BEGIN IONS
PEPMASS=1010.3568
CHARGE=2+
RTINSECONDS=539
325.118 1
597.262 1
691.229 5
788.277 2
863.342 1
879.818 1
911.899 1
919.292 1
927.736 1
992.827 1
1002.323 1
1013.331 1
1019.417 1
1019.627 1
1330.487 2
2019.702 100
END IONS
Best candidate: GQGC[+57.0215]C[+57.0215]QPSC[+57.0215]C[+57.0215]QTTC[+57.0215]C[+57.0215]R, low
Precursor neutral mass: 2018.699 Da
Labelled peaks:
m/z 691.229: b_6
m/z 788.277: b_7
m/z 2019.702: parent

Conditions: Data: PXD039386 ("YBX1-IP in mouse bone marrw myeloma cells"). The sample was prepared from Mus musculus. Recorded for this sample: material: bone marrow myeloma cells; treatment: immunoprecipitation with anti-YBX1 antibody; extract: YBX1 immunoprecipitate, in-gel trypsin digest. The protease used was trypsin. The spectra come from Q Exactive HF, and fragmentation was by CID.